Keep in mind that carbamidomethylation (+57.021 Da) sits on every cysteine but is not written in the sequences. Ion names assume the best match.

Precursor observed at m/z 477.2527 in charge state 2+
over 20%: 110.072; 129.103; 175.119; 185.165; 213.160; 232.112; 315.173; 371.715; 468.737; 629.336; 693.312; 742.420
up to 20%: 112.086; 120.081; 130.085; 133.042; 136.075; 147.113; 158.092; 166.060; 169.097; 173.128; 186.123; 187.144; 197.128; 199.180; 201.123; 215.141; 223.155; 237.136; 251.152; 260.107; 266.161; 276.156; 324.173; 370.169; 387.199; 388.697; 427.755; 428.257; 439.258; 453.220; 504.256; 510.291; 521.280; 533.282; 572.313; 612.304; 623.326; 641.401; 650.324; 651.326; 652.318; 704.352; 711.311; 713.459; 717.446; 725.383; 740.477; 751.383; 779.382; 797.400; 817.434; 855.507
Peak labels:
- immonium R-NH3, 112.09
- immonium F, 120.08
- y1-NH3, 158.09
- y1, 175.12
- precursor-NH3++, 468.74
- b4, 504.26
- y4, 521.28
- a5, 623.33
- y5, 650.32
- b5, 651.33
- a6, 751.38
- b6, 779.38
- y6, 797.40
Peptide: RFEAFQR, highly likely
Modified residues: none
Monoisotopic mass: 952.4879 Da
Bond coverage: 6 of 6

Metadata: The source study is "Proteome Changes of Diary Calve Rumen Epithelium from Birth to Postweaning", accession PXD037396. Sample organism: Bos taurus. Sample details: strain: Holstein; material: rumen epithelium. The sample was digested using trypsin. Instrument: Q Exactive HF (fragmentation by HCD).